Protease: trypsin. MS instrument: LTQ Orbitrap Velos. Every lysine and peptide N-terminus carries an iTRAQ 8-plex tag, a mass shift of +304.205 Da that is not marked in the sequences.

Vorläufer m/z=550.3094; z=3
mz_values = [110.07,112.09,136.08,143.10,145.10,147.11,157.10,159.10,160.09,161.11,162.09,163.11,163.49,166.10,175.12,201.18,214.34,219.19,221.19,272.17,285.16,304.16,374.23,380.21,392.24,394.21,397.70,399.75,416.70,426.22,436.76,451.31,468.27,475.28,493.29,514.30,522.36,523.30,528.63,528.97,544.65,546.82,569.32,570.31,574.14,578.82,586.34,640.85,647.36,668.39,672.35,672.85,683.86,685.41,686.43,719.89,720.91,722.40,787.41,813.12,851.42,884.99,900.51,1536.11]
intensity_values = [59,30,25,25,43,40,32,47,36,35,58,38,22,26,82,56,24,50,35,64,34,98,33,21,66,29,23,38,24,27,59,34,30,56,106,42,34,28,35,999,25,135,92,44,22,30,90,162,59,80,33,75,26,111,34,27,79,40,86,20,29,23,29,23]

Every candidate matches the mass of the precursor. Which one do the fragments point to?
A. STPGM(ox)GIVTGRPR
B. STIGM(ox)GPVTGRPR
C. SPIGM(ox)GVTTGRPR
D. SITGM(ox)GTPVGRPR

A fits best. Compare the matched b and y ions: 10 for A, 7 for B, 4 for C and 3 for D.

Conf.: 99%
What each peak is: R-NH3 immonium at 112.09, y(1) at 175.12, y(2) at 272.17, y(5)-NH3^2 at 285.16, b(1) at 392.24, y(7)^2 at 399.75, y(4)-NH3 at 468.27, b(2)-H2O at 475.28, b(2) at 493.29, precursor-CH4SO^3 at 528.97, y(11)-CH4SO^2 at 546.82, y(5)-NH3 at 569.32, y(11)-NH3^2 at 570.31, y(11)^2 at 578.82, y(5) at 586.34, b(4) at 647.36, y(6)-NH3 at 668.39, y(6) at 685.41, b(6) at 851.42, b(7)-CH4SO at 900.51